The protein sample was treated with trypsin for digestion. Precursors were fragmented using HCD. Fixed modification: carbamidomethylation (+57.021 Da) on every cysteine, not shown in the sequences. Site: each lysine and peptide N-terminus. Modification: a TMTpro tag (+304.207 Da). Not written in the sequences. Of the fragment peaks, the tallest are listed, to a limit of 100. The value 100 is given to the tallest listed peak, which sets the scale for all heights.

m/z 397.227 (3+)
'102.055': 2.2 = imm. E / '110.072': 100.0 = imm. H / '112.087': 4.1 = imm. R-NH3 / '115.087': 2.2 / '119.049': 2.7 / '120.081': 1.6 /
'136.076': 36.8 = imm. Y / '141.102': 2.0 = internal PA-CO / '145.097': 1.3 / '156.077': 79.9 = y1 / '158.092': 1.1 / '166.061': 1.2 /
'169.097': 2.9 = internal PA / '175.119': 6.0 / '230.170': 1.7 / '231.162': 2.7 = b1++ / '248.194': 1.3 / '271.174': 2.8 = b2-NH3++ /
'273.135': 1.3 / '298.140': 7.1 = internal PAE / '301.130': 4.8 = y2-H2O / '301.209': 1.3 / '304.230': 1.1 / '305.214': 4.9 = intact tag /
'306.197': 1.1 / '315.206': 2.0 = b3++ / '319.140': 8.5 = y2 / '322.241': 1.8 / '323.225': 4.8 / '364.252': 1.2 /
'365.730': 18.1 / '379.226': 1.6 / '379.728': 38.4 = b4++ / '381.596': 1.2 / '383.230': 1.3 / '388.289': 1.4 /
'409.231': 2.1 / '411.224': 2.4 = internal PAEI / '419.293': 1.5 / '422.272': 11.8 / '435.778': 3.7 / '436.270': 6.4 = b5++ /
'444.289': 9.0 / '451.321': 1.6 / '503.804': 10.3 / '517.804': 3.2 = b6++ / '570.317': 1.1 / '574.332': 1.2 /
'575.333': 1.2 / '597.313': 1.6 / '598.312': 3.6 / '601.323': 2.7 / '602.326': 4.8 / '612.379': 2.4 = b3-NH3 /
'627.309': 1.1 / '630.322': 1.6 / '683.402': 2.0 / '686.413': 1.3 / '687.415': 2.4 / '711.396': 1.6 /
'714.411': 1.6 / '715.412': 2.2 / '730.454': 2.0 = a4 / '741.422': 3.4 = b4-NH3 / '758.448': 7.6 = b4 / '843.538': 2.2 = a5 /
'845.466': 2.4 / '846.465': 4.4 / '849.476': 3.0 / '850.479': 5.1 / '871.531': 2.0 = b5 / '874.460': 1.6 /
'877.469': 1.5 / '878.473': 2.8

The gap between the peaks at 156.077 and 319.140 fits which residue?
Observed difference: 163.063. Matching residue: tyrosine (Y). Residue mass: 163.063.

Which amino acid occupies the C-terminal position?
Residue: histidine (H).

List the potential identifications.
- RPAEIYH	0.90

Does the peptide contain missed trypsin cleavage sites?
Count: 0.